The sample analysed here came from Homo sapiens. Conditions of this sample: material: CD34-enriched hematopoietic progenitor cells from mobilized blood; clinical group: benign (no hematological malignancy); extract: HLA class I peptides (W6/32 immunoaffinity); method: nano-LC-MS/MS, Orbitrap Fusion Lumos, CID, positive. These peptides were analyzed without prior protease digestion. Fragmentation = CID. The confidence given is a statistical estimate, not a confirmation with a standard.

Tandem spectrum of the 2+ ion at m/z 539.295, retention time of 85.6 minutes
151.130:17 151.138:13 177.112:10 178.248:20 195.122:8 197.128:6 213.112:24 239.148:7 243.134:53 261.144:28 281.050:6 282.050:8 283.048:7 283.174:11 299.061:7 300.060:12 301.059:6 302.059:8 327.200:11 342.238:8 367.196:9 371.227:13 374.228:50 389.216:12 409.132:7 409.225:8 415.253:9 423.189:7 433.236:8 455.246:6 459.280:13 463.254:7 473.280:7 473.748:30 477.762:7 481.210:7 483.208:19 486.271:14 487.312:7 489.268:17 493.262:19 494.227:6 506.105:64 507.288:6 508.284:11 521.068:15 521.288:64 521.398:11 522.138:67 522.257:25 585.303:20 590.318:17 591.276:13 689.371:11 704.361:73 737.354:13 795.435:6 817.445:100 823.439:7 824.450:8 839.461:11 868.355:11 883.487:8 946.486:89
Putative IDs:
* M[Oxidation]DKSLLLEL (40%)
* FLQDLSLEL (30%)
* QGLYEILEL (10%)
* another sequence or form (20%)
Measured neutral mass: 1076.575 Da
Fragment ions (best match):
817.445 → b7+
946.486 → b8+
704.361 → b6+
243.134 → y2-H2O+
374.228 → y3+
473.748 → b8++
261.144 → y2+
591.276 → b5+
409.225 → b7++
487.312 → y4+